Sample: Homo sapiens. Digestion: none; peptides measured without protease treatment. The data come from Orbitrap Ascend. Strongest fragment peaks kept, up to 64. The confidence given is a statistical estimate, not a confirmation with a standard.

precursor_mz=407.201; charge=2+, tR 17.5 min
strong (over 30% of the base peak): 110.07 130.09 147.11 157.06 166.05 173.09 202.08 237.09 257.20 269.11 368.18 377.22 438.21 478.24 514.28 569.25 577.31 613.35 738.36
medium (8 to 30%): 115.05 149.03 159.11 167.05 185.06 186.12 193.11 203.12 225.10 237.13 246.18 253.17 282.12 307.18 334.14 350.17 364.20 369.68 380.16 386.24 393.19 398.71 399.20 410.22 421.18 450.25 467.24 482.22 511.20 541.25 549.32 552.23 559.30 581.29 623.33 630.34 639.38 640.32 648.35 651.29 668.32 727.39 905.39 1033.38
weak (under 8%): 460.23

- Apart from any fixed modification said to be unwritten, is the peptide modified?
  Affirmative: oxidation on M8.

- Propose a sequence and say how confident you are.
  HSGPVVAM[+15.9949]
Conf.: 0.99

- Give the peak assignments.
  110.07 -> immonium H | 166.05 -> y1 | 173.09 -> y2-CH4SO | 225.10 -> b2 | 237.09 -> y2 | 282.12 -> b3 | 450.25 -> a5 | 460.23 -> b5-H2O | 478.24 -> b5 | 549.32 -> a6 | 559.30 -> b6-H2O | 577.31 -> b6 | 630.34 -> b7-H2O | 648.35 -> b7

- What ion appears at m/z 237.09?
  The ion at m/z 237.09 is y2, corresponding to the last 2 residues (AM), charge 1+.